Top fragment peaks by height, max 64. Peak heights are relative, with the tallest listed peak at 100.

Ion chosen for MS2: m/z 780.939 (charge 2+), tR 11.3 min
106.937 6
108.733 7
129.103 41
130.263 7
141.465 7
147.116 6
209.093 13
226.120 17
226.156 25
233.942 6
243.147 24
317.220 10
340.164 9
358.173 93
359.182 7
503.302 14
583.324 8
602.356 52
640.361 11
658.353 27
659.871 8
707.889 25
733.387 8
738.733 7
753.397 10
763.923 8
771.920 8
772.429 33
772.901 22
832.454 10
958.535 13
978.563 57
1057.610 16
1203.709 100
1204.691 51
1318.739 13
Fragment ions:
147.116,y1 +K
317.220,y3 +AV
503.302,y4 +W
640.361,y5 +H
978.563,y8 +PLQ
1203.709,y10 +PK
602.356,y10²⁺
1318.739,y11 +D
659.871,y11²⁺
243.147,b2 +NK
358.173,b3 +D
583.324,b5 +PK
658.353,b11²⁺
707.889,b12²⁺ +V
129.103,y1-H2O
226.120,b2-NH3
340.164,b3-H2O
772.429,p-NH3²⁺
226.156,internal PK
733.387,internal PLQHWA
Assignment: NKDPKPLQHWAVK
Certainty: 0.99
Other candidates: none
PTMs: none | Matched intensity: 75% | Bonds covered: 8 of 12 | Protein: Dihydropteroate synthase, DHPS (DEACI_1300, A0A8S0XC08) | Location: 21-33 | Species: Acididesulfobacillus acetoxydans | Observed mass: 1559.863 Da | Order not fixed by the main ion series: N1-K2, P4-K5, P6-Q8

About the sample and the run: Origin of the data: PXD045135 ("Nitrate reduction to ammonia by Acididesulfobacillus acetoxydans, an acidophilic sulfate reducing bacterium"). Organism: Acididesulfobacillus acetoxydans. Conditions of this sample: strain: DSM 29876; material: cells; medium: anoxic basal medium with glycerol and yeast extract; time: mid-exponential phase; treatment: nitrate as electron acceptor (20 mM nitrate). Proteolysis was carried out with trypsin. The spectra come from Orbitrap Exploris 480, and fragmentation was by HCD.